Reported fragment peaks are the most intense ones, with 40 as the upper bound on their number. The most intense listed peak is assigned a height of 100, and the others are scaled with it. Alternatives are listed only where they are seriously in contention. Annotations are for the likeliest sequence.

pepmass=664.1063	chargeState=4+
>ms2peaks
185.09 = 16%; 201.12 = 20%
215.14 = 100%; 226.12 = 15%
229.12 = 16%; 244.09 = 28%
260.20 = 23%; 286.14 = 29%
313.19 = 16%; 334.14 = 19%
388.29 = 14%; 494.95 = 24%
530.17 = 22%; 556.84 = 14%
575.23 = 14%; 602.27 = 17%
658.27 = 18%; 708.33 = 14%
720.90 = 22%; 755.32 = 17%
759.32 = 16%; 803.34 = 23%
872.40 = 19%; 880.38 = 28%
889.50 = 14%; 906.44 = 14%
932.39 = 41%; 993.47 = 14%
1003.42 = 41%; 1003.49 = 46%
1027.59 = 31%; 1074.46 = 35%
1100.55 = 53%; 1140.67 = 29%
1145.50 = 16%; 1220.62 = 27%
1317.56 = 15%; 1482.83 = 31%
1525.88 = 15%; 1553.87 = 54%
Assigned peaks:
1553.87  b15+
1100.55  y10+
1003.49  y9+
1482.83  b14+
1027.59  b9+
1140.67  b10+
244.09  internal-GDA
494.95  b14+++
530.17  internal-PSDDD
658.27  internal-PSDDDK
1525.88  a15+
906.44  y8+
Peptide matches:
1. SKNDKINKVIIGGDAPPSDDDKTLL, probability 90%
Modified residues: none
Formula: C114H193N31O41
Theoretical neutral mass: 2652.3970 Da
Mass error: -0.4 ppm
Matched intensity: 36%
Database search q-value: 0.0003
Taxon: Caenorhabditis elegans
Residues whose order the peaks leave open: S1-V9, I11-D14, S18-L25

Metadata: Sample origin: Caenorhabditis elegans. Sample conditions: strain: syp-4::ha(ie29); gfp::cosa-1(meIs8); genotype: HA-tagged SYP-4, GFP-tagged COSA-1; material: meiotic nuclei from germline; time: young adult (48 hours after L1); medium: peptone-enriched nematode growth medium with E. coli OP50; treatment: bait: anti-HA antibody (SYP-4::HA); extract: anti-HA immunoprecipitation, in-gel digestion. Digestion enzyme: chymotrypsin.